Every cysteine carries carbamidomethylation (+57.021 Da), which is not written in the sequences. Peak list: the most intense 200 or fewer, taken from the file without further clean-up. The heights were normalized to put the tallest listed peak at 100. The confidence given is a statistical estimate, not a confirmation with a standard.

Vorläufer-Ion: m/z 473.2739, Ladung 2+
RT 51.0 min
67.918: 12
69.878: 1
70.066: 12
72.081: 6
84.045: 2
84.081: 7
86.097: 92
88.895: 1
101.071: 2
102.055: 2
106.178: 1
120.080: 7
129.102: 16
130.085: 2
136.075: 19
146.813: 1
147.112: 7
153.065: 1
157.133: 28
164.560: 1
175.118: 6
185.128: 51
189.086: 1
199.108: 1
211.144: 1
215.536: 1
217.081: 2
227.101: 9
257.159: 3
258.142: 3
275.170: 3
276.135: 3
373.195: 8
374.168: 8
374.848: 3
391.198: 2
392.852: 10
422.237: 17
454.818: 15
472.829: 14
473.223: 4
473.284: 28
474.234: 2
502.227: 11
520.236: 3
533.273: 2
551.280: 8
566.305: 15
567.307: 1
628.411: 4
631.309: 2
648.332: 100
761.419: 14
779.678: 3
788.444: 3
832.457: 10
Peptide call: LALPEFQK [99%]
Formula: C45H72N10O12
Calculated mass: 944.5331 Da
Precursor mass error: +0.1 ppm
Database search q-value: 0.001
Neutral mass: 944.533 Da
Residues the ladder does not order: none
Fragment assignments: 70.066 [imm(P)] | 84.045 [imm(E-18)] | 84.081 [imm(K-17)] | 86.097 [imm(L/I)] | 101.071 [imm(Q)] | 102.055 [imm(E)] | 120.080 [imm(F)] | 129.102 [y1-18] | 130.085 [y1-17] | 147.112 [y1] | 157.133 [a2] | 185.128 [b2] | 199.108 [int PE-28] | 211.144 [int LP] | 227.101 [int PE] | 257.159 [y2-18] | 258.142 [y2-17] | 275.170 [y2] | 276.135 [int FQ] | 374.168 [int PEF] | 422.237 [y3] | 502.227 [int PEFQ] | 533.273 [y4-18] | 551.280 [y4] | 631.309 [y5-17] | 648.332 [y5] | 761.419 [y6] | 832.457 [y7]

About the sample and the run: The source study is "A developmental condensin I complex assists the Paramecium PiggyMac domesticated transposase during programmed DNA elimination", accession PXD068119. Organism: Paramecium tetraurelia. Proximity-labelled proteins separated in gel; plugs destained, reduced (DTT), alkylated (IAA), trypsin digested, ZipTip desalted; nano-LC C18 98-min gradient on Q Exactive Plus, positive mode, Top20 HCD DDA. Digest: trypsin.